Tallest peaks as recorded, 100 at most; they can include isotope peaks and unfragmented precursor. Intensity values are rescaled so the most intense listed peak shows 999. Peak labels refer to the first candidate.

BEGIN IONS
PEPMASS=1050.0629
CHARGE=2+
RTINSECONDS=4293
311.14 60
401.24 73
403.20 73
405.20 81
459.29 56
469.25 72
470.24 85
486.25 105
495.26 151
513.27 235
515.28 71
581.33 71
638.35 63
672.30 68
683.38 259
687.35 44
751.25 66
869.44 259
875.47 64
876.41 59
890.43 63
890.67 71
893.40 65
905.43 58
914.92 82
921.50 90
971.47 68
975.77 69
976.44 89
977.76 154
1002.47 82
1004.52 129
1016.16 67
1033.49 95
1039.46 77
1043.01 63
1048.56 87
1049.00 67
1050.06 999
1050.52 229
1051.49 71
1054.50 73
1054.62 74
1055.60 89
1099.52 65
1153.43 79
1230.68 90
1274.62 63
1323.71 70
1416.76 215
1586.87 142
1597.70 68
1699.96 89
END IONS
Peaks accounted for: y4 at 459.29, y8 at 875.47, y9 +E at 1004.52, y11 +LI at 1230.68, y13 +GE at 1416.76, y15 +GL at 1586.87, y16 +I at 1699.96, y18^2+ +AA at 921.50, b5 at 513.27, b7 +GL at 683.38, b9 +GE at 869.44, b13 at 1323.71, b3-18 at 311.14, b5-18 at 495.26, parent^2+ at 1050.06
Proposed peptides:
#1 EQAAIGLGELIEVTSEQALK 0.90
Modified residues: none | Formula: C91H155N23O33 | Mass error: -2.2 ppm

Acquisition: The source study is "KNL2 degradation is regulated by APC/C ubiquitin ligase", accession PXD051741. The sample comes from Arabidopsis thaliana. Recorded for this sample: extract: IgG bead affinity purification, in-gel tryptic digest. Peptides were produced with trypsin as the protease. Analysis was carried out on maXis.